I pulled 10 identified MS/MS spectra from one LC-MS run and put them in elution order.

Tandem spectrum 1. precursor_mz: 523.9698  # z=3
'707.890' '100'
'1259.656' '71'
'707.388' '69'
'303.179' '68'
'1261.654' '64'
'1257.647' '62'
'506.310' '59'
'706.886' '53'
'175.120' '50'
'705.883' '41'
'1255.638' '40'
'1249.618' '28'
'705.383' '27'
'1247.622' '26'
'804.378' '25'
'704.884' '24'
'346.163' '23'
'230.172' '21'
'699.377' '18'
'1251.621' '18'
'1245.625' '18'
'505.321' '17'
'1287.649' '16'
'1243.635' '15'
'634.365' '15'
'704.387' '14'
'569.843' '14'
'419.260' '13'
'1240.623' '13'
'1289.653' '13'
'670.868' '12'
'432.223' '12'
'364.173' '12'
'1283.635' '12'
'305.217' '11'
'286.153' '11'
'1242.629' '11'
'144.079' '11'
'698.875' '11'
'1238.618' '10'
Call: [+304.2071]-NTGK[+304.2071]EEQR 0.99
Observed mass: 1568.888 Da
Stretches of unproven order: T2-K4
Assigned peaks:
y2 303.179
y1 175.120
b4^2+ 505.321
b6^2+ 634.365
b5^2+ 569.843
b1 419.260
y3 432.223
whole tag 305.217
y2-NH3 286.153

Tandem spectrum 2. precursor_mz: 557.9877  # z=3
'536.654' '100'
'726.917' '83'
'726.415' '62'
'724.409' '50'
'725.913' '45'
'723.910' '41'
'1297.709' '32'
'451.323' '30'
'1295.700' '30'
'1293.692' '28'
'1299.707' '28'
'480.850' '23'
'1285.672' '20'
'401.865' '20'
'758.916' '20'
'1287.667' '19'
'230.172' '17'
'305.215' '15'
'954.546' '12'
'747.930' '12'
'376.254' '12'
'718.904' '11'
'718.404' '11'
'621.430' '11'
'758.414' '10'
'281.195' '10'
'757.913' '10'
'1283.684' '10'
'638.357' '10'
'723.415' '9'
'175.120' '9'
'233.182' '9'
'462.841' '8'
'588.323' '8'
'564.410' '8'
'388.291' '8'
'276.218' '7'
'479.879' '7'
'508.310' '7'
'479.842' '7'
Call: [+304.2071]-AM[+15.9949]REENGLK[+304.2071] 0.90
Observed mass: 1670.941 Da
Stretches of unproven order: M2-N6
Assigned peaks:
precursor-CH4SO^3+ 536.654
y1 451.323
whole tag 305.215
b1 376.254
y3 621.430
y2 564.410

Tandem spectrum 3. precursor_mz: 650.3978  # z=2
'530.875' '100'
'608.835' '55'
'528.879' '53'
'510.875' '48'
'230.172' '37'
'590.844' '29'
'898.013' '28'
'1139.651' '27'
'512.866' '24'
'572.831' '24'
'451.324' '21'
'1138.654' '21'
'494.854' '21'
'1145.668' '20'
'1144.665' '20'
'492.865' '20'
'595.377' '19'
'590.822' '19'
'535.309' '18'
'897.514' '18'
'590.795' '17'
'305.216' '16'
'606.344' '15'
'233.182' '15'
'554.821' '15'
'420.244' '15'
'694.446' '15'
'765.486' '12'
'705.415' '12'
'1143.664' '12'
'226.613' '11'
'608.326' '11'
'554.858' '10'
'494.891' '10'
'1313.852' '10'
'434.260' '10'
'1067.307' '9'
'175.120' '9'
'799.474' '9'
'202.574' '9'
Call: [+304.2071]-ETAVSGK[+304.2071] 0.90
Observed mass: 1298.781 Da
Stretches of unproven order: S5-G6
Assigned peaks:
y1 451.324
y3 595.377
b2 535.309
whole tag 305.216
b3 606.344
y4 694.446
y5 765.486
b4 705.415
b1 434.260

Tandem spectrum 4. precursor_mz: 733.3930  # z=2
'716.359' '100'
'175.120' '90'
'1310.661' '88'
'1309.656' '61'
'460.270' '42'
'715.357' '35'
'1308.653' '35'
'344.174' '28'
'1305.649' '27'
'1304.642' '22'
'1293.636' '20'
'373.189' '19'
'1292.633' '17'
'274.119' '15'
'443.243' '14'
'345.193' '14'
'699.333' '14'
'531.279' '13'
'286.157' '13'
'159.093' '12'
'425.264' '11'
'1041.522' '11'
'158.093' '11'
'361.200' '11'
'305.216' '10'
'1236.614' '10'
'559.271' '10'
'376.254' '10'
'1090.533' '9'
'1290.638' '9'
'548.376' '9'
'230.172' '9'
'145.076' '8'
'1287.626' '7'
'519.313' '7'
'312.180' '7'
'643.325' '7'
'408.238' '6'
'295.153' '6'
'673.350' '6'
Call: [+304.2071]-ASFTNSELHR 0.90
Observed mass: 1464.771 Da
Stretches of unproven order: S2-E7
Assigned peaks:
y1 175.120
y3 425.264
b7 1041.522
y1-NH3 158.093
whole tag 305.216
b1 376.254
y9 1090.533
y2 312.180
y3-NH3 408.238
y2-NH3 295.153

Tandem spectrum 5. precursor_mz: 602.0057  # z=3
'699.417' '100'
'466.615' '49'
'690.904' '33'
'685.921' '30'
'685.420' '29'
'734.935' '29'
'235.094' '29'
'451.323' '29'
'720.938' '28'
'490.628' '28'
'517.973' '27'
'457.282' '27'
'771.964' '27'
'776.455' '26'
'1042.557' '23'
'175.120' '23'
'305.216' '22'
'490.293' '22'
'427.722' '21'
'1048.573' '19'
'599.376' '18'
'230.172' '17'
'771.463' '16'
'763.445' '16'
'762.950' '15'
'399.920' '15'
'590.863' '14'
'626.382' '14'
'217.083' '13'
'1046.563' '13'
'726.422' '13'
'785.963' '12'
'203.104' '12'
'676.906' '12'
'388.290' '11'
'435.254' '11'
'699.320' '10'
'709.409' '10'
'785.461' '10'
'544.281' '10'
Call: [+304.2071]-RLIRGPAEAEATTD 0.90
Observed mass: 1802.995 Da
Stretches of unproven order: R1-E8, A9-E10, T13-D14
Assigned peaks:
b10^2+ 699.417
b10-NH3^2+ 690.904
b11^2+ 734.935
y2 235.094
b12-H2O^2+ 776.455
whole tag 305.216
b8^2+ 599.376
b8-NH3^2+ 590.863
b9-NH3^2+ 626.382
y2-H2O 217.083
b11-NH3^2+ 726.422
b12^2+ isotope 785.963
b12^2+ 785.461

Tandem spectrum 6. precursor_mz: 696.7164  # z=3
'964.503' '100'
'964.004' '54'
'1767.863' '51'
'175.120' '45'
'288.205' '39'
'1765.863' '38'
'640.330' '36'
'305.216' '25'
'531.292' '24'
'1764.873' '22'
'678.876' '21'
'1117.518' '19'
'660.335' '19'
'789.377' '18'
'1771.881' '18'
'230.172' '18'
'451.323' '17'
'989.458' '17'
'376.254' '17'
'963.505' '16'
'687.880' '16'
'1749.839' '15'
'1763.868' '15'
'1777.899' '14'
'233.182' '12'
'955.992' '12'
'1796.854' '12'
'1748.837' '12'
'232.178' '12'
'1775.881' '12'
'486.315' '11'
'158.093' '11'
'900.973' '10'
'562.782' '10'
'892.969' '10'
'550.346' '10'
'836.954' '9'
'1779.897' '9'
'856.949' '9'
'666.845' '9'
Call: [+304.2071]-AYK[+304.2071]QAEEENELR 0.99
Observed mass: 2087.127 Da
Stretches of unproven order: Y2-K3, A5-E6, N9-E10
Assigned peaks:
y1 175.120
y2 288.205
whole tag 305.216
y4 531.292
y9 1117.518
y5 660.335
y6 789.377
y8 989.458
b1 376.254
b3^2+ 486.315
y1-NH3 158.093
b10^2+ 900.973
b4^2+ 550.346
y11^2+ 856.949

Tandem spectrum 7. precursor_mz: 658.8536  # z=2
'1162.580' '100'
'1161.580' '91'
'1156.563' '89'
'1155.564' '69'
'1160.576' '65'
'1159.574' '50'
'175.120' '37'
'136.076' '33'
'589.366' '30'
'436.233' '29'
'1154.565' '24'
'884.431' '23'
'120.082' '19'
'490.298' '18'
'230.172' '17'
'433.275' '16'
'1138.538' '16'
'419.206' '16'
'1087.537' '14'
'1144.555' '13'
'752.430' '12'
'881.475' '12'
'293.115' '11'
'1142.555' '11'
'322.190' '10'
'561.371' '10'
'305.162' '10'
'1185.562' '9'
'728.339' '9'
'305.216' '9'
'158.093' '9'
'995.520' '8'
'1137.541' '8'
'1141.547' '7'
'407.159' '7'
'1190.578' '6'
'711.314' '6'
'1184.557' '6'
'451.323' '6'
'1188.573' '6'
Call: [+304.2071]-QGVYENFR 0.99
Observed mass: 1315.693 Da
Stretches of unproven order: none
Assigned peaks:
y1 175.120
imm(Y) 136.076
b3 589.366
y3 436.233
y7 884.431
imm(F) 120.082
b2 490.298
b1 433.275
y3-NH3 419.206
b4 752.430
b5 881.475
y2 322.190
a3 561.371
y2-NH3 305.162
y5 728.339
whole tag 305.216
y1-NH3 158.093
b6 995.520
int(YEN) 407.159
y5-NH3 711.314

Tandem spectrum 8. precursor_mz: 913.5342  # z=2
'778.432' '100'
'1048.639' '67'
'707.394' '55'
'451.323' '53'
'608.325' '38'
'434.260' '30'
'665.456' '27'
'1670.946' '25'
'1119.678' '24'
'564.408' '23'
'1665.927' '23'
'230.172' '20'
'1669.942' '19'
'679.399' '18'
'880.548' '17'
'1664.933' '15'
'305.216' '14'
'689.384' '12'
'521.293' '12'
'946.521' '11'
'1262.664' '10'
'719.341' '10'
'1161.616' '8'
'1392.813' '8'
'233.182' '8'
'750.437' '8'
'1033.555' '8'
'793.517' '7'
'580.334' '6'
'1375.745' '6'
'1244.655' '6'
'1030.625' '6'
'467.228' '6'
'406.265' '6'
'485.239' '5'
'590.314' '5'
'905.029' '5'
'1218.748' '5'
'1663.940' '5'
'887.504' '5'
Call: [+304.2071]-ESSVAPASQTIK[+304.2071] 0.99
Observed mass: 1825.054 Da
Stretches of unproven order: P6-A7
Assigned peaks:
b5 778.432
y7 1048.639
b4 707.394
y1 451.323
b3 608.325
b1 434.260
y3 665.456
y8 1119.678
y2 564.408
a4 679.399
y5 880.548
whole tag 305.216
b4-H2O 689.384
b2 521.293
b7 946.521
b10 1262.664
b9 1161.616
y11 1392.813
a5 750.437
b8 1033.555
y4 793.517
a3 580.334
b11 1375.745
b10-H2O 1244.655
y7-H2O 1030.625
a1 406.265
int(PASQT) 485.239
b3-H2O 590.314
precursor-NH3^2+ 905.029
y9 1218.748

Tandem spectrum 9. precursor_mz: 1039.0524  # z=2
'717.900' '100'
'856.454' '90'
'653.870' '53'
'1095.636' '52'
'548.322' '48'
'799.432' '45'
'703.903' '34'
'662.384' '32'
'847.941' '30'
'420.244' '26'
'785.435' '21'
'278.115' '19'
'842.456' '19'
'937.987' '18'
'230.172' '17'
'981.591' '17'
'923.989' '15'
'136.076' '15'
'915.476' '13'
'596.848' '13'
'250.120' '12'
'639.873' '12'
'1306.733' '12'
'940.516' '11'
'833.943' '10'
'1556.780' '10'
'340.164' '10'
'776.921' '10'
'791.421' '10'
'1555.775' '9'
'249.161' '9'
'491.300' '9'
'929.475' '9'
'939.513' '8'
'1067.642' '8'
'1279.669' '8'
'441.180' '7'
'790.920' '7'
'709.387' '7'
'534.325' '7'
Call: [+304.2071]-DK[+304.2071]ENPNQYNYIA 0.99
Observed mass: 2076.090 Da
Stretches of unproven order: K2-E3, P5-N6, I11-A12
Assigned peaks:
b7^2+ 717.900
b9^2+ 856.454
b6^2+ 653.870
b4 1095.636
b8^2+ 799.432
b9-NH3^2+ 847.941
b1 420.244
int(YN) 278.115
b10^2+ 937.987
b3 981.591
imm(Y) 136.076
int(YN-CO) 250.120
b6 1306.733
int(PNQ) 340.164
b8-NH3^2+ isotope 791.421
b10-NH3^2+ 929.475
a4 1067.642
int(YNY) 441.180
b8-NH3^2+ 790.920
b7-NH3^2+ 709.387

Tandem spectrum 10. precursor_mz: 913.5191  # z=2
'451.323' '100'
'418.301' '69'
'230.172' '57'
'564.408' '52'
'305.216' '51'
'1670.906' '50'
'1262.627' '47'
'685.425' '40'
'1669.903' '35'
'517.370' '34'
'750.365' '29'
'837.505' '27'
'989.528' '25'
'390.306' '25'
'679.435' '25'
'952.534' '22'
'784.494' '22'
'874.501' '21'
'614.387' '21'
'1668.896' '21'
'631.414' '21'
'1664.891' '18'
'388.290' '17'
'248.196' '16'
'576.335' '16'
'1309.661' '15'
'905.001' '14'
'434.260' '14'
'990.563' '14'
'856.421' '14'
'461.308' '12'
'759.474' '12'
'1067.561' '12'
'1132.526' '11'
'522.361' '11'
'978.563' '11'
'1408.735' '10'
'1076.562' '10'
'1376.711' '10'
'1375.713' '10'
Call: [+304.2071]-LVNQDDSADLK[+304.2071] 0.99
Observed mass: 1825.024 Da
Stretches of unproven order: none
Assigned peaks:
y1 451.323
b1 418.301
y2 564.408
whole tag 305.216
b9 1262.627
b2 517.370
y5 837.505
b6 989.528
a1 390.306
y3 679.435
y6 952.534
b5 874.501
b3-NH3 614.387
b3 631.414
y9 1309.661
precursor-NH3^2+ 905.001
b4 759.474
y7 1067.561
y10 1408.735
b7 1076.562
b10 isotope 1376.711
b10 1375.713

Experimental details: The analysed material came from Mus musculus. Sample details: run type: fraction series; material: cerebellum; fraction: 64. Digestion enzyme: trypsin. The instrument in this experiment was Orbitrap Exploris 480; ions were fragmented by HCD.